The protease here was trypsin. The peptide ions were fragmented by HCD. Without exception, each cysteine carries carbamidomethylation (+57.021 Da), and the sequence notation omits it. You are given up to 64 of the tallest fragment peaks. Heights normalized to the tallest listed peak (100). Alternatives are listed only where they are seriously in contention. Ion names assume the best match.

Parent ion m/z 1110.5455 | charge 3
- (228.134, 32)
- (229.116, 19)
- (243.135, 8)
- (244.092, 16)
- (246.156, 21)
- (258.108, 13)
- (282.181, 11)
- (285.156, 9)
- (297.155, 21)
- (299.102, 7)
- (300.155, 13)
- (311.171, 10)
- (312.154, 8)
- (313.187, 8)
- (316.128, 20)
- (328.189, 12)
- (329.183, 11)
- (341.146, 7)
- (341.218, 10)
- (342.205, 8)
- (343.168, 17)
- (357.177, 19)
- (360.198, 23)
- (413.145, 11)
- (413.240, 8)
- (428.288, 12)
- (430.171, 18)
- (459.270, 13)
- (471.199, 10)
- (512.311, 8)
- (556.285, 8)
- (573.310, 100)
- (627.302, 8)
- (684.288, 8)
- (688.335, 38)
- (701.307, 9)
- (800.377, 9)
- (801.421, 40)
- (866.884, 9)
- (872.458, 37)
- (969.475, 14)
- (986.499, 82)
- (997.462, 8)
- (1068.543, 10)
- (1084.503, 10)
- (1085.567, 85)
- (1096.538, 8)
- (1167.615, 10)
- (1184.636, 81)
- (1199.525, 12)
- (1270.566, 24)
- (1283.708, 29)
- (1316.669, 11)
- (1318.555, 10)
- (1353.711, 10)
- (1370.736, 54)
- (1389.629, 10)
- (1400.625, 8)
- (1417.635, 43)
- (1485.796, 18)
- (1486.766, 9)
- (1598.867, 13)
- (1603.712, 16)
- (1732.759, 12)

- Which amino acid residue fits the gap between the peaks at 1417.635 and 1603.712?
  A residue mass of 186.079, that of tryptophan (W), matches the observed gap of 186.077.

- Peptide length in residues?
  Its length is 30 residues.

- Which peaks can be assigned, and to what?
    246.156 y2 +AR
  360.198 y3 +N
  459.270 y4 +V
  573.310 y5 +N
  688.335 y6 +D
  801.421 y7 +L
  872.458 y8 +A
  986.499 y9 +N
  1085.567 y10 +V
  1184.636 y11 +V
  1283.708 y12 +V
  1370.736 y13 +S
  228.134 b3 +VGA
  357.177 b4 +E
  701.307 b7 +TEN
  800.377 b8 +V
  1084.503 b10 +FH
  1199.525 b11 +D
  1270.566 b12 +A
  1417.635 b13 +F
  1603.712 b14 +W
  1732.759 b15 +E
  866.884 b15^2
  343.168 y3-NH3
  556.285 y5-NH3
  969.475 y9-NH3
  1068.543 y10-NH3
  1167.615 y11-NH3
  1353.711 y13-NH3
  684.288 b7-NH3
  329.183 a4
  229.116 LD internal
  244.092 EN internal
  258.108 GAE internal
  285.156 VNA internal
  300.155 ALD internal
  313.187 VVN internal
  316.128 WE internal
  430.171 WEN internal
  471.199 FHDA internal

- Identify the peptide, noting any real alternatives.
  VGAETENVFHDAFWENLSVVVNALDNVNAR
Certainty: very high, 99%

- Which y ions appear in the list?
  y2, y3, y4, y5, y6, y7, y8, y9, y10, y11, y12 and y13.

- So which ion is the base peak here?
  The peak at m/z 573.310 comes from y5, that is, the last 5 residues (NVNAR), charge 1+.

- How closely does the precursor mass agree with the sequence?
  Against the calculated m/z of 1110.5444, the error is +1.0 ppm.

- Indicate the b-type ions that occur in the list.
  b3, b4, b7, b8, b10, b11, b12, b13, b14 and b15.